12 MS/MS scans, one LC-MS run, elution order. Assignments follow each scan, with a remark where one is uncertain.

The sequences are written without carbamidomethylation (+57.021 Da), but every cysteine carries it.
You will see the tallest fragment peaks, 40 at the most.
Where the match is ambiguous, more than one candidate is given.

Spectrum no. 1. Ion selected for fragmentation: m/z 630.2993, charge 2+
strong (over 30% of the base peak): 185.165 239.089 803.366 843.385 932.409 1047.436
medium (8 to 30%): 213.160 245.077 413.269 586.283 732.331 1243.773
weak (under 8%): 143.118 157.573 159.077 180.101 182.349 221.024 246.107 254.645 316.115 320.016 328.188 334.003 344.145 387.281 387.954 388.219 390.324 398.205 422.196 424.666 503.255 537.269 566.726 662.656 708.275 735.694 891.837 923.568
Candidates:
1. LVDEANN(deam)EAQR - 0.60
2. LVDEAN(deam)NEAQR - 0.35
The peaks do not settle the modification site.
Peak assignments, assuming the first: a2 at 185.17, y9 at 1047.44, y7 at 803.37, y8 at 932.41, y6 at 732.33, b2 at 213.16, DE internal at 245.08, y4 at 503.26, b3 at 328.19, DEA internal at 316.12, VDE internal at 344.15

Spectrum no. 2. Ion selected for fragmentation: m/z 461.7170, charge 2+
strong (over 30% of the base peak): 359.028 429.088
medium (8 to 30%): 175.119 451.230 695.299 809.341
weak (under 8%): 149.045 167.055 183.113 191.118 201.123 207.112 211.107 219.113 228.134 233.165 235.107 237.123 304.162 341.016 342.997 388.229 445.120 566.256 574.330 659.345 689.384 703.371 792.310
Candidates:
1. INEDFQ(deam)R - 0.99
Peak assignments: y6 at 809.34, y5 at 695.30, y3 at 451.23, y1 at 175.12, y4 at 566.26, y6-NH3 at 792.31, b2 at 228.13, b2-NH3 at 211.11, y2 at 304.16

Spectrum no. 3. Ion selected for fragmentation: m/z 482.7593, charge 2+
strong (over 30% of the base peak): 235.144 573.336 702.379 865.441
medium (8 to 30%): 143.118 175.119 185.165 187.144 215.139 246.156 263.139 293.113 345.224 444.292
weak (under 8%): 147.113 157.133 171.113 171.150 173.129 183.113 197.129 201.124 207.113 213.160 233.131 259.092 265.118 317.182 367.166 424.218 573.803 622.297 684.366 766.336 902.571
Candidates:
1. VYEQ(deam)VVAR - 0.99
Peak assignments: y6 at 702.38, a2 at 235.14, y5 at 573.34, y7 at 865.44, y1 at 175.12, b2 at 263.14, y4 at 444.29, y2 at 246.16, y3 at 345.22, YE internal at 293.11, VA-CO internal at 143.12, YE-CO internal at 265.12, EQ(deam) internal at 259.09, y6-H2O at 684.37, VA internal at 171.11, y7-H2O^2+ at 424.22

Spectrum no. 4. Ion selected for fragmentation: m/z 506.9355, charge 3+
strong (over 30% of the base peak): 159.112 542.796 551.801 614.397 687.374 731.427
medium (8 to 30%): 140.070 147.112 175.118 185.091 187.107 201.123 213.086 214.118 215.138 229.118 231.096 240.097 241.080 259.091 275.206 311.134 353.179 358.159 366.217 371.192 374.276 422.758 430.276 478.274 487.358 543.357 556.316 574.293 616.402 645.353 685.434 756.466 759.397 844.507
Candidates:
1. ETSVEEIN(deam)EIVKK - 0.99
Peak assignments: y6 at 731.43, y9-H2O^2+ at 542.80, SV-CO internal at 159.11, y9^2+ at 551.80, y2 at 275.21, y6^2+ at 366.22, EE internal at 259.09, y7 at 844.51, y7^2+ at 422.76, VEE internal at 358.16, b2-H2O at 213.09, y1 at 147.11, y8-H2O^2+ at 478.27, y5 at 616.40, SV internal at 187.11, b2 at 231.10, VE internal at 229.12, y4 at 487.36, EE-H2O internal at 241.08, y3 at 374.28, VE-CO internal at 201.12

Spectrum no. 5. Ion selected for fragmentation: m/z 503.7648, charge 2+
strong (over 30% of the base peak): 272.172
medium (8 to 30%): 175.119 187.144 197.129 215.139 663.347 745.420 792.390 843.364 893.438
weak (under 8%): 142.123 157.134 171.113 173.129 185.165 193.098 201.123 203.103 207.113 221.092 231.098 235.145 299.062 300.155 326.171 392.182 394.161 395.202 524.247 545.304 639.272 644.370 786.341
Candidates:
1. ITEYLN(deam)PR - 0.98
Peak assignments: y2 at 272.17, a2 at 187.14, y1 at 175.12, y6 at 792.39, b2-H2O at 197.13, y7 at 893.44, y5 at 663.35, b2 at 215.14, TE-CO internal at 203.10, TE internal at 231.10, b3-H2O at 326.17, TEY internal at 394.16, YLN(deam) internal at 392.18

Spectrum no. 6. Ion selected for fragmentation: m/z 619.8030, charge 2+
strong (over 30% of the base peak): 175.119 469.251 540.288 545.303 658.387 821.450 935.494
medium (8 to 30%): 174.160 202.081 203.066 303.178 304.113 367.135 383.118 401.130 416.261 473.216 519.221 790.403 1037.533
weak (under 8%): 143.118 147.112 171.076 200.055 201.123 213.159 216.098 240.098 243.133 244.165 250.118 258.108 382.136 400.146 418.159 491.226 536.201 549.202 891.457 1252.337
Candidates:
1. SN(deam)TNYLELQR - 0.95
Peak assignments: y5 at 658.39, y7 at 935.49, y4 at 545.30, y6 at 821.45, y1 at 175.12, y3 at 416.26, b3 at 304.11, y2 at 303.18, b2 at 203.07, b4-NH3 at 401.13, TN internal at 216.10, LE internal at 243.13, b4 at 418.16, b4-H2O at 400.15

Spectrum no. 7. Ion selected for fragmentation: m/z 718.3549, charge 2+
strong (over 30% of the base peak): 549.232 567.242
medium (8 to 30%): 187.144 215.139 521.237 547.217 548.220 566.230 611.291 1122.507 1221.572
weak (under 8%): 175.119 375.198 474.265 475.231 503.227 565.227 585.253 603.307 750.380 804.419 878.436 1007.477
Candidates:
1. TIVDQ(deam)QFEVAQ(deam)R - 0.98
Peak assignments: a2 at 187.14, y9 at 1122.51, b2 at 215.14, y10 at 1221.57, y10^2+ at 611.29, y7 at 878.44, y6 at 750.38, y3 at 375.20, y4 at 474.27, y5 at 603.31, y1 at 175.12, y8 at 1007.48

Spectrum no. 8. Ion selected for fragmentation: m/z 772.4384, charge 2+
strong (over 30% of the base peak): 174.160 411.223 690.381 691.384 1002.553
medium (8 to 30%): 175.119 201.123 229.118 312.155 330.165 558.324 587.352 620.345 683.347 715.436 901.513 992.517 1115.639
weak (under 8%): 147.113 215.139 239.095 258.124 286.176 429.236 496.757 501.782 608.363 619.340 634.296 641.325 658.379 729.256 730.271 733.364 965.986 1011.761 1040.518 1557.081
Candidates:
1. DLTVITGQ(deam)KPTITR - 0.98
Peak assignments: y9 at 1002.55, b4-H2O at 411.22, y8 at 901.51, b3-H2O at 312.16, y10 at 1115.64, y5 at 587.35, b3 at 330.17, a2 at 201.12, b2 at 229.12, y1 at 175.12, y10^2+ at 558.32, y6 at 715.44, b4 at 429.24, LT internal at 215.14, y12^2+ at 658.38, y9^2+ at 501.78

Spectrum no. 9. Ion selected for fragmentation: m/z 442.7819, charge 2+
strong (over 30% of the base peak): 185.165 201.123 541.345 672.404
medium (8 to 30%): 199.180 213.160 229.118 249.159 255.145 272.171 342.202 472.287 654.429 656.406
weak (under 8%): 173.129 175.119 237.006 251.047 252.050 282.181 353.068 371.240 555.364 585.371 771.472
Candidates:
1. LVSISLPR - 0.90
Peak assignments: y6 at 672.40, a2 at 185.17, SI internal at 201.12, y2-NH3 at 255.15, b2 at 213.16, y4 at 472.29, y2 at 272.17, y1 at 175.12, SI-CO internal at 173.13, y5 at 585.37, y7 at 771.47, b3-H2O at 282.18

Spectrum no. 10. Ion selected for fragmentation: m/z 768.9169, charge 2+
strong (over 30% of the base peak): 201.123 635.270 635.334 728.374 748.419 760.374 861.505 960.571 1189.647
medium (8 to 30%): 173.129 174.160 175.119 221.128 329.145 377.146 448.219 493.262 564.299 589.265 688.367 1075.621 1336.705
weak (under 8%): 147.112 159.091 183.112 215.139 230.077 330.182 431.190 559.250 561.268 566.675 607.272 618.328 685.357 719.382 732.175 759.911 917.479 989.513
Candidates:
1. VTFN(deam)NVIIAAGSTTK - 0.50
2. VTFNN(deam)VIIAAGSTTK - 0.50
The peaks do not settle the modification site.
Peak assignments, assuming the first: y9 at 861.51, y8 at 748.42, y12 at 1189.65, y7 at 635.33, y10 at 960.57, b2 at 201.12, y6 at 564.30, y13 at 1336.71, a2 at 173.13, N(deam)NV internal at 329.15, y5 at 493.26, FN(deam)N internal at 377.15, b3-H2O at 330.18, b2-H2O at 183.11, precursor-H2O^2+ at 759.91, N(deam)N internal at 230.08, b5-H2O at 559.25, y14^2+ at 719.38, y1 at 147.11

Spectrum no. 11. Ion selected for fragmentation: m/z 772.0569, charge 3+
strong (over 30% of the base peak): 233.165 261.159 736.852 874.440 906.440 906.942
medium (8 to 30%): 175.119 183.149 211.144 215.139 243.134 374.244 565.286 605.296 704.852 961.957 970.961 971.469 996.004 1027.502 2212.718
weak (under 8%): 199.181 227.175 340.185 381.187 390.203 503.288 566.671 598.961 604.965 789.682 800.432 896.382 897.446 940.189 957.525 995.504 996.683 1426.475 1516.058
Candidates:
1. FIIEPLEP(ox)GFGYTLGN(deam)SMRR - 0.50
2. FIIEPLEPGFGYTLGN(deam)SM(ox)RR - 0.40
The peaks do not settle the modification site.
Peak assignments, assuming the first: y16^2+ 13C at 906.94, y16^2+ at 906.44, a2 at 233.17, b2 at 261.16, y13^2+ at 736.85, IE internal at 243.13, y17^2+ 13C at 971.47, b3 at 374.24, y18^2+ at 1027.50, y1 at 175.12, PL-CO internal at 183.15, y17^2+ at 970.96, y17-H2O^2+ at 961.96, PL internal at 211.14, TL internal at 215.14, II-CO internal at 199.18, IEP internal at 340.19, b4 at 503.29, II internal at 227.18

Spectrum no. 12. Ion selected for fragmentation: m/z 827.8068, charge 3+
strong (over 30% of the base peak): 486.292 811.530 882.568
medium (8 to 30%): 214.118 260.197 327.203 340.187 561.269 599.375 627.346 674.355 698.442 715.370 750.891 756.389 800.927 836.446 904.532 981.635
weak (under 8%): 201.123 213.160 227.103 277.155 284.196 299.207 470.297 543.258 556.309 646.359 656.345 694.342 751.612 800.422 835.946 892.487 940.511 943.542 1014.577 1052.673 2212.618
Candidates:
1. AAALSM(ox)IPTKTGAAQ(deam)AVALVIPELK - 0.60
Peak assignments: y4 at 486.29, y8 at 882.57, y7 at 811.53, y5 at 599.38, y6 at 698.44, b7 at 674.36, y9 at 981.64, b15^2+ at 715.37, b16^2+ at 750.89, b4 at 327.20, b6 at 561.27, y2 at 260.20, y18^2+ at 904.53, b3 at 214.12, IPE internal at 340.19, y10 at 1052.67, PE internal at 227.10, a4 at 299.21, b17^2+ at 800.42, b18^2+ at 835.95, VAL internal at 284.20, b6-H2O at 543.26, LS internal at 201.12, PTKTGA internal at 556.31, b7-H2O at 656.35, LV internal at 213.16, b19^2+ at 892.49, a7 at 646.36

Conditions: Calculus demineralized in EDTA, SP3 protocol (GuHCl, TCEP, CAA, magnetic beads), trypsin digestion, C18 StageTip desalting; nanoACQUITY C18 HSS T3 nanoLC, Q Exactive DDA top-12 HCD, positive mode. The sample: extract: SP3 protein extraction, tryptic peptides. Protein cleavage by trypsin. The mass spectrometer used for acquisition was Q Exactive.